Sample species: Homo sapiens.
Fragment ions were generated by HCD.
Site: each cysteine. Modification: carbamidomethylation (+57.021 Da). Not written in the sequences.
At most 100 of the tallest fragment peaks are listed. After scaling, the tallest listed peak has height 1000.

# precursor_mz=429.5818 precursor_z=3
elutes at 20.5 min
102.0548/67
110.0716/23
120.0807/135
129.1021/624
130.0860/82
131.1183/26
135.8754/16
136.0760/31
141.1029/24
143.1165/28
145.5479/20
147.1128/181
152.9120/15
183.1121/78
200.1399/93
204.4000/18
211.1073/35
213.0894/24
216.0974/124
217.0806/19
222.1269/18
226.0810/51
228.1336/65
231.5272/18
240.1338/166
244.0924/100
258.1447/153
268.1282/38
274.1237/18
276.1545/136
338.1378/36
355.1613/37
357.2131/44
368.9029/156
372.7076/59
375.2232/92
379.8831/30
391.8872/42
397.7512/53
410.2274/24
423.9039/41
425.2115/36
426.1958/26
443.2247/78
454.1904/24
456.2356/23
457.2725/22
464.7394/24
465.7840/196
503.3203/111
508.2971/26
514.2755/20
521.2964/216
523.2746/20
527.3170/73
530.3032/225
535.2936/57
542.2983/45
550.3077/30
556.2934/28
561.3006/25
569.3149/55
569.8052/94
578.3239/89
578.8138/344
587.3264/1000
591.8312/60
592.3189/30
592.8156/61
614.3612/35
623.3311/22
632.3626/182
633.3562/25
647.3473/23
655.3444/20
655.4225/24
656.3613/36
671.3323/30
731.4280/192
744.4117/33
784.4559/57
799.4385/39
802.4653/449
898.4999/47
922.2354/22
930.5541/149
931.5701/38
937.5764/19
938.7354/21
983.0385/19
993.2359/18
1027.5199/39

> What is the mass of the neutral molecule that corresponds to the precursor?
1285.724 Da. Working: subtract the proton mass 1.00728 from the m/z, then multiply by 3.

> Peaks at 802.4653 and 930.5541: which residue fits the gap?
The distance between the peaks is 128.0888, which fits the residue mass of lysine (K), 128.0950.

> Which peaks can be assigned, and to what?
102.0548 imm E; 129.1021 y1-H2O+; 130.0860 y1-NH3+; 147.1128 y1+; 200.1399 a2+; 211.1073 b2-NH3+; 216.0974 internal NE-CO; 226.0810 internal NE-H2O; 228.1336 b2+; 244.0924 internal NE; 258.1447 y2-H2O+; 276.1545 y2+; 357.2131 y3-H2O+; 375.2232 y3+; 391.8872 y10+++; 423.9039 parent-NH3+++; 443.2247 internal NEKA; 457.2725 y8-NH3++; 465.7840 y8++; 503.3203 y4+; 521.2964 y9-H2O++; 530.3032 y9++; 578.3239 y10-H2O++; 578.8138 y10-NH3++; 587.3264 y10++; 632.3626 y5+; 731.4280 y6+; 784.4559 y7-H2O+; 802.4653 y7+; 930.5541 y8+

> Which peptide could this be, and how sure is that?
- INEKAVEKVEK 0.99